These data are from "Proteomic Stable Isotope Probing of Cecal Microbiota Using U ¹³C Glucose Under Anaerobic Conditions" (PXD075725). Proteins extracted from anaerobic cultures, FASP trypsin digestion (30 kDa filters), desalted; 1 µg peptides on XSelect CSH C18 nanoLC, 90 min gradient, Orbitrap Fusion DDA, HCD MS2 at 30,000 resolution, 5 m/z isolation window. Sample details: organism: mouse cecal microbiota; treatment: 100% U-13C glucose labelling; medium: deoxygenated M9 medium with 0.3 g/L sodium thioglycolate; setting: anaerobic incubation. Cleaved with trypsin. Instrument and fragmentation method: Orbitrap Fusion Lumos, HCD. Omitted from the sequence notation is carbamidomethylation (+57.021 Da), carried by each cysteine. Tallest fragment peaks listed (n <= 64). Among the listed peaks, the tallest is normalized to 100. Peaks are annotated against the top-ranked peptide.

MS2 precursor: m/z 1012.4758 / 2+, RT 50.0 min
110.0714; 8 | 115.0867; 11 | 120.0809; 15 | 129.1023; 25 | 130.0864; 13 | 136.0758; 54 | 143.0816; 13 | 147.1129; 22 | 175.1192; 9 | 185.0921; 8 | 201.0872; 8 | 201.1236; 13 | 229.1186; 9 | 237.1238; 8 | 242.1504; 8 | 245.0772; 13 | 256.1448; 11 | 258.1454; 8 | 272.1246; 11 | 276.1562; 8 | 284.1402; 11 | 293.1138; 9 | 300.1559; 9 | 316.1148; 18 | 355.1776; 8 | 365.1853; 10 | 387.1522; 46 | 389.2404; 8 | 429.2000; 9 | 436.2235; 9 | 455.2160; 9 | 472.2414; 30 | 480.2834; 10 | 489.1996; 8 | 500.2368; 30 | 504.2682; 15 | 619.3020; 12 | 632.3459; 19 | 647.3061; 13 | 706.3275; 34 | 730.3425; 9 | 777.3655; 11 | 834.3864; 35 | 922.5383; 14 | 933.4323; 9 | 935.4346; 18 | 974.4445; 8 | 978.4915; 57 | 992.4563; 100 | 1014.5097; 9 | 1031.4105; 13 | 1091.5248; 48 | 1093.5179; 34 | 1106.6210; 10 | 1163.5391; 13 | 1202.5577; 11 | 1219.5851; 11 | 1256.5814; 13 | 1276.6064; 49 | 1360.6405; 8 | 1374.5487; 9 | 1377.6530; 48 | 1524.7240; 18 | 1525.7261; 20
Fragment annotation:
147.1129,y1
276.1562,y2
389.2404,y3
504.2682,y4
706.3275,y6
777.3655,y7
834.3864,y8
935.4346,y9
992.4563,y10
1091.5248,y11
1219.5851,y12
1276.6064,y13
1377.6530,y14
1524.7240,y15
143.0816,b2
272.1246,b3
387.1522,b4
500.2368,b5
647.3061,b6
933.4323,b9
129.1023,y1-H2O
130.0864,y1-NH3
258.1454,y2-H2O
974.4445,y10-H2O
1202.5577,y12-NH3
730.3425,b7-H2O
115.0867,a2
472.2414,a5
201.0872,AE internal
201.1236,DL-CO internal
229.1186,DL internal
245.0772,ED internal
316.1148,AED internal
429.2000,AEDL internal
120.0809,Imm-F
1525.7261,y15 isotope
ID: AAEDLFTGQVGTGASDDLEK, probability 0.99
PTMs: none
Elemental formula: C85H134N22O35
Calculated mass: 2022.9382 Da
Error: -0.6 ppm
Explained intensity: 66%
Bonds covered: 17 of 19
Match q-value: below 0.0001